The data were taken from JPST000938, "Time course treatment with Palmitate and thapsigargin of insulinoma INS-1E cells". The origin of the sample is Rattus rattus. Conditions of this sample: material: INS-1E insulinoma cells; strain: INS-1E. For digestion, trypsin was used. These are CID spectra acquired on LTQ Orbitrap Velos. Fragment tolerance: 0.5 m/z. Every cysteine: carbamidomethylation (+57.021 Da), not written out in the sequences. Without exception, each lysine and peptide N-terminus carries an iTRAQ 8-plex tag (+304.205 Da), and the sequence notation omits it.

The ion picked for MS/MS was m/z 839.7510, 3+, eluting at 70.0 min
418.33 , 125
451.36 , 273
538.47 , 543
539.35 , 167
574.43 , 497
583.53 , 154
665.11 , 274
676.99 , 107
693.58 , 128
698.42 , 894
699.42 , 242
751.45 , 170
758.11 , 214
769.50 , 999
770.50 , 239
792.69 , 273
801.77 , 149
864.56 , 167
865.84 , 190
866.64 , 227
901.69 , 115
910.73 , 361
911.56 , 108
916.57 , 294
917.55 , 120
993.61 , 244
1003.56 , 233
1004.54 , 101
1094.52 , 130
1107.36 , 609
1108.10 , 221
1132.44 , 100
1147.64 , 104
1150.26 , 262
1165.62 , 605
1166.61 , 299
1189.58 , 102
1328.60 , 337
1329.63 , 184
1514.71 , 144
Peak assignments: 451.36 [y1], 538.47 [y2], 698.42 [y3], 769.50 [y4], 916.57 [y5], 1003.56 [y6], 1189.58 [y8], 676.99 [y9²⁺], 418.33 [b1], 751.45 [b4], 864.56 [b5], 993.61 [b6], 1094.52 [b7], 1165.62 [b8], 583.53 [b8²⁺], 1328.60 [b9], 665.11 [b9²⁺], 693.58 [b10²⁺], 1514.71 [b11], 758.11 [b11²⁺], 801.77 [b12²⁺], 910.73 [b14²⁺], 1147.64 [b8-H2O], 574.43 [b8-H2O²⁺], 792.69 [b12-H2O²⁺], 901.69 [b14-H2O²⁺], 539.35 [y2 13C], 699.42 [y3 13C], 770.50 [y4 13C], 917.55 [y5 13C], 1004.54 [y6 13C], 1166.61 [b8 13C], 1329.63 [b9 13C]
Leading candidate: LGEM[Oxidation]IETAYGESFACSK
Confidence: 99%
PTMs: oxidation on M4 | Chemical formula: C95[13C]14H173N25[15N]2O36S2 | Precursor error: -3.0 ppm | Share of listed intensity explained: 84% | Source protein: Threonine synthase-like 1 (Thnsl1, E9PTK4) | Location: 310-326 | Order not fixed by the main ion series: G2-M4